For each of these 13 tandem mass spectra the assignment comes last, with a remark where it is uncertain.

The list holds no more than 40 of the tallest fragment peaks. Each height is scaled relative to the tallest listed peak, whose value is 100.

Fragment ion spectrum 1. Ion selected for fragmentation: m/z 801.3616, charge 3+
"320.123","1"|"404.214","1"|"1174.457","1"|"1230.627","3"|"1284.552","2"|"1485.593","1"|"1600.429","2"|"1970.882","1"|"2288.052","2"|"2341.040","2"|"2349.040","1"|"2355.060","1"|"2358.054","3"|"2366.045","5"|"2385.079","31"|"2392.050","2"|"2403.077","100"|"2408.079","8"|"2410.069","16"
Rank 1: NSSYVHGGLDSNGKPADAVYGQK with a calcium ion in place of two protons (+37.947 Da); the site is not settled - 0.30; something unlisted - 0.70
Neutral mass: 2401.063 Da
Assignments:
- y12-NH3, 1230.627
- y22, 2288.052

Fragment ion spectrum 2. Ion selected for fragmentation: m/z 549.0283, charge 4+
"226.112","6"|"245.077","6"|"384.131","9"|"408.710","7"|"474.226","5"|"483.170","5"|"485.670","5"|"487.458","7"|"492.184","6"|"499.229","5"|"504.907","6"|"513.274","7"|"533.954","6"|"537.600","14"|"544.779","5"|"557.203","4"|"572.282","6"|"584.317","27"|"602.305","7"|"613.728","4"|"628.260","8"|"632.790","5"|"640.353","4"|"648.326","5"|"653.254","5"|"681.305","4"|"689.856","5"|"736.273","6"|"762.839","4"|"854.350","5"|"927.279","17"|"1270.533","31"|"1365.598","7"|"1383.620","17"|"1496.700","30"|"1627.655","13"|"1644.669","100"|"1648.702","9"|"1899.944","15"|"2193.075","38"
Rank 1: NRELAILLGMLDPAEKDEK with a calcium ion in place of two protons (+37.947 Da) (unlocalised) - 0.40; something unlisted - 0.60
Neutral mass: 2192.084 Da
Assignments:
- y7++, 408.710
- b4, 513.274
- precursor-NH3++++, 544.779
- b5, 584.317
- y5, 648.326
- y11, 1270.533
- y12-H2O, 1365.598
- y12, 1383.620
- y13, 1496.700
- b17-H2O, 1899.944

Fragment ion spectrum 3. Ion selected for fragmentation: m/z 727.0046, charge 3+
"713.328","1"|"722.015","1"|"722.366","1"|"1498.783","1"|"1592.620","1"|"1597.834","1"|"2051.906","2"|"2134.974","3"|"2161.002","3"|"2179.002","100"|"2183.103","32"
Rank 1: none found
Neutral mass: 2177.992 Da

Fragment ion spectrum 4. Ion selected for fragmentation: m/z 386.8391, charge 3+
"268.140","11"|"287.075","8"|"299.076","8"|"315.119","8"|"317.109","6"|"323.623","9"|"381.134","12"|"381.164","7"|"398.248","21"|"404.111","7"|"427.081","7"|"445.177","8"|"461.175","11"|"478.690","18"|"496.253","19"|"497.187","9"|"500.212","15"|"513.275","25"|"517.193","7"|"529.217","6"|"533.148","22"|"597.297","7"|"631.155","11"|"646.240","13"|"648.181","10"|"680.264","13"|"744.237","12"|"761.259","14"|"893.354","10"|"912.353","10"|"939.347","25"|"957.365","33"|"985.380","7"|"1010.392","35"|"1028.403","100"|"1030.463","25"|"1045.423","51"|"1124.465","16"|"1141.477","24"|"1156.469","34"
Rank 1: QRIDEFEAL, carrying a calcium ion in place of two protons (+37.947 Da) at an undetermined site - 0.90
Neutral mass: 1157.495 Da
Assignments:
- b2-NH3, 268.140
- precursor-NH3+++, 381.164
- b3, 398.248
- b7++, 478.690
- b4-NH3, 496.253
- b4, 513.275
- y5, 646.240
- b5, 680.264
- y6, 761.259
- b7-NH3, 939.347
- b8-NH3, 1010.392

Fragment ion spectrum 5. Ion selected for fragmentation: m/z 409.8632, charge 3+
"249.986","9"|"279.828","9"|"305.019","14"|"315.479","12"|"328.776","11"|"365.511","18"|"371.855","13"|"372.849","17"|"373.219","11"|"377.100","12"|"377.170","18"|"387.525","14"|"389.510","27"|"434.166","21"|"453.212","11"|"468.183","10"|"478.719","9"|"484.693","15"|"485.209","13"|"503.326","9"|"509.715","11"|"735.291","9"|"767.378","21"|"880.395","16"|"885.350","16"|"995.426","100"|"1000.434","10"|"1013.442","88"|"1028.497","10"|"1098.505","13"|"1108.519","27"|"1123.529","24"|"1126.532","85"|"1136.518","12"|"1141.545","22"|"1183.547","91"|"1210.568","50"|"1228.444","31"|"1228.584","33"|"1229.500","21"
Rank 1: TIDDLEDKLK + a calcium ion in place of two protons (+37.947 Da) (site open) - 0.30; something unlisted - 0.70
Neutral mass: 1226.568 Da
Assignments:
- b8++, 484.693
- y4, 503.326
- y8-H2O, 995.426
- y8, 1013.442
- y9-H2O, 1108.519
- y9, 1126.532

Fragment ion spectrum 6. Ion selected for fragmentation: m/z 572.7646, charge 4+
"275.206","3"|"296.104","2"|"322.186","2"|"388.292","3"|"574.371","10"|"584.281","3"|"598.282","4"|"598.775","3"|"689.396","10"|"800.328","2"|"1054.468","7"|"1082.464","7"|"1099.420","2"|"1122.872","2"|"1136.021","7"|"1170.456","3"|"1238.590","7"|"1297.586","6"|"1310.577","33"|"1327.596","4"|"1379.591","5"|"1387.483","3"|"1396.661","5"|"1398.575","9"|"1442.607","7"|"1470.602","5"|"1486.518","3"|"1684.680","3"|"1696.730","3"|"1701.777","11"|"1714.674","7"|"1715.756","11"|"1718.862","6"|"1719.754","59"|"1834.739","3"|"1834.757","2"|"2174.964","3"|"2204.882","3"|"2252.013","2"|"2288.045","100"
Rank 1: IVQIPFC[Carbamidomethyl]GEIDC[Carbamidomethyl]EDWIKK with a calcium ion in place of two protons (+37.947 Da) (unlocalised) - 0.90
Neutral mass: 2287.029 Da
Assignments:
- y2, 275.206
- y3, 388.292
- y4, 574.371
- y5, 689.396
- a9, 1054.468
- b9, 1082.464
- b11, 1310.577
- a12, 1442.607
- b12, 1470.602
- b14, 1714.674
- y14, 1834.739
- y17, 2174.964
- precursor, 2288.045

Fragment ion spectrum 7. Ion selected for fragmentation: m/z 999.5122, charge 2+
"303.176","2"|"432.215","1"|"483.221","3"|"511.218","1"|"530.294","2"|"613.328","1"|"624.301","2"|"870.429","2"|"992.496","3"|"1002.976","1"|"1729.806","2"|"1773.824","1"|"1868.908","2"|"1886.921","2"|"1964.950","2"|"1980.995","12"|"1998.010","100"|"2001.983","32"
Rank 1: QSANVLGEAQKLNDSQAPK - 0.60; something unlisted - 0.40
Neutral mass: 1997.010 Da
Assignments:
- b5-NH3, 483.221
- y5, 530.294
- b6, 613.328
- b9, 870.429

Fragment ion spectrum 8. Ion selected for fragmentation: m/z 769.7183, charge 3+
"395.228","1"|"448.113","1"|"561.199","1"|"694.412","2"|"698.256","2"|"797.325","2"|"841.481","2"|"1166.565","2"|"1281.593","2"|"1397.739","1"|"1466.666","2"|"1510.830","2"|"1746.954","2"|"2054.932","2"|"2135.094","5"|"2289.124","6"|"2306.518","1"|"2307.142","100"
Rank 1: GDC[Carbamidomethyl]DIHVLKQDGQFSVLFTK - 0.99
Intensity explained: 93%
Neutral mass: 2306.133 Da
Termini: one end was not made by the enzyme
Assignments:
- y3, 395.228
- b4, 448.113
- b5, 561.199
- y6, 694.412
- b6, 698.256
- b7, 797.325
- y7, 841.481
- b10, 1166.565
- b11, 1281.593
- y12, 1397.739
- b13, 1466.666
- y13, 1510.830
- y15, 1746.954
- y18, 2135.094
- precursor, 2307.142

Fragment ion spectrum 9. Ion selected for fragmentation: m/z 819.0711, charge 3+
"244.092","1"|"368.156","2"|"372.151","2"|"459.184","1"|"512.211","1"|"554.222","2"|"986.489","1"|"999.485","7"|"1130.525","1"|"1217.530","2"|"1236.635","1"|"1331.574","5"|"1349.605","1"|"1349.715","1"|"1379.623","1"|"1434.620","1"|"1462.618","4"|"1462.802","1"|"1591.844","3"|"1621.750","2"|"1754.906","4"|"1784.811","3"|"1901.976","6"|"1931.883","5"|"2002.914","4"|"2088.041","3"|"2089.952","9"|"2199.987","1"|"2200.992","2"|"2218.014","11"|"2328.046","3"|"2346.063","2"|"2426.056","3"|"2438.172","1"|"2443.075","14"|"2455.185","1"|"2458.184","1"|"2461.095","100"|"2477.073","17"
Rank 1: EQQN[Ammonia-loss]AFYEILHLPNLTEEQR - 0.35; something unlisted - 0.65
Neutral mass: 2454.191 Da
Assignments:
- b3-H2O, 368.156
- b5, 554.222
- y8, 986.489
- y10, 1236.635
- y11, 1349.715
- y12, 1462.802
- y13, 1591.844
- y14, 1754.906
- y15, 1901.976
- precursor, 2455.185

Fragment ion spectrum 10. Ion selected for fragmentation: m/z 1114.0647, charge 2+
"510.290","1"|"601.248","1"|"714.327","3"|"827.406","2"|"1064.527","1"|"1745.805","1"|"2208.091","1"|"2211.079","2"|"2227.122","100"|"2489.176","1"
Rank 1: GADDIELLPEAQHKAEVYTK - 0.60; something unlisted - 0.40
Neutral mass: 2226.115 Da
Assignments:
- y4, 510.290
- b6, 601.248
- b7, 714.327
- b8, 827.406
- precursor, 2227.122

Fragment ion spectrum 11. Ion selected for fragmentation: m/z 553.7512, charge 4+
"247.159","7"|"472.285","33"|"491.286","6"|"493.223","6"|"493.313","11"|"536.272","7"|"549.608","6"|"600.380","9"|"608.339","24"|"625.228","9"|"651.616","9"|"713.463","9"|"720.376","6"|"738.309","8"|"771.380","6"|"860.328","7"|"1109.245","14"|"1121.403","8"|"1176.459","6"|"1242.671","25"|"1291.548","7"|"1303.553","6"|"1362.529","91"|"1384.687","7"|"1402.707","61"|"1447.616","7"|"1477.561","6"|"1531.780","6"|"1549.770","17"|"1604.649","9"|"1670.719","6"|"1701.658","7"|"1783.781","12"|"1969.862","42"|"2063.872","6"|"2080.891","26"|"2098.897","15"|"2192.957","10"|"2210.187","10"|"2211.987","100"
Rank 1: IEWLESHQDADIEDFKAK plus a calcium ion in place of two protons (+37.947 Da), site not determined - 0.90
Neutral mass: 2210.976 Da
Assignments:
- y4++, 247.159
- y16++++, 493.223
- y4, 493.313
- y5, 608.339
- b12++, 738.309
- b9, 1176.459
- b11, 1362.529
- b13, 1604.649
- b14-H2O, 1701.658
- y15, 1783.781
- y16, 1969.862
- y17-H2O, 2080.891
- y17, 2098.897
- precursor, 2211.987

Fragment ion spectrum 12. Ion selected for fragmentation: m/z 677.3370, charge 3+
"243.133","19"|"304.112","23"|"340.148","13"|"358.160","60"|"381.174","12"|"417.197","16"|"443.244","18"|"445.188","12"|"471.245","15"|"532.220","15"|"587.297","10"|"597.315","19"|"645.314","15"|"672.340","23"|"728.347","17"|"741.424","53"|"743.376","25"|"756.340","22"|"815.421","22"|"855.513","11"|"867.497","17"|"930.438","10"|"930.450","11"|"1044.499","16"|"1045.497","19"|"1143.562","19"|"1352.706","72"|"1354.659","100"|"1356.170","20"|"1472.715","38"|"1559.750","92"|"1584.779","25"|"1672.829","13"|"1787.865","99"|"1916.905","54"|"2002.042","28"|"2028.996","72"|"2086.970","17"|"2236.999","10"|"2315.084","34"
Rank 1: none found
Neutral mass: 2028.989 Da

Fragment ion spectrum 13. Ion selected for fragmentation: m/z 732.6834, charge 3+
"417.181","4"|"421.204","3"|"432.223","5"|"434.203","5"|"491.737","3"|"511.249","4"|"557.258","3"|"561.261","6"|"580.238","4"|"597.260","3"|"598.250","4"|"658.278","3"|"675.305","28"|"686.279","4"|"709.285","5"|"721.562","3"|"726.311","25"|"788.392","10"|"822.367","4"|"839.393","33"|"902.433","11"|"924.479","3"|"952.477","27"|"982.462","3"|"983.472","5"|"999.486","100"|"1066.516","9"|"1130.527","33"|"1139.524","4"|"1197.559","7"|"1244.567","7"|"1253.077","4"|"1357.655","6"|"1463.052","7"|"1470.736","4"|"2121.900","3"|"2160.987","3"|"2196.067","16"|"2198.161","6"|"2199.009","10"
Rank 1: QSAFYEILNMPNLNEEQR - 0.99
Intensity explained: 81%
Neutral mass: 2195.028 Da
Termini: one end was not made by the enzyme
Assignments:
- b4-NH3, 417.181
- y3, 432.223
- b4, 434.203
- y8-NH3++, 491.737
- y9-NH3++, 557.258
- y4, 561.261
- b5-NH3, 580.238
- y5-NH3, 658.278
- y5, 675.305
- b6-NH3, 709.285
- b6, 726.311
- y6, 788.392
- b7-NH3, 822.367
- b7, 839.393
- y7, 902.433
- a8, 924.479
- b8, 952.477
- y8-NH3, 982.462
- y8, 999.486
- b9, 1066.516
- y9, 1130.527
- b10, 1197.559
- y10, 1244.567
- y11, 1357.655
- y12, 1470.736

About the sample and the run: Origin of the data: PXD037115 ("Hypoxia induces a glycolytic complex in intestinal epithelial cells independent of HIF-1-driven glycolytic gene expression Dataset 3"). Source organism: Homo sapiens. The study asks how hypoxia promotes glycolysis beyond HIF-1-driven transcription of glycolytic enzymes. Rate-limiting glycolytic enzymes were immunoprecipitated from Caco-2 intestinal epithelial cells kept in normoxia or hypoxia (1% O2), and their interactomes were analysed by mass spectrometry. Protein cleavage by trypsin. Acquired on Q Exactive. Charge deconvolution was applied to those fragments whose charge was readable.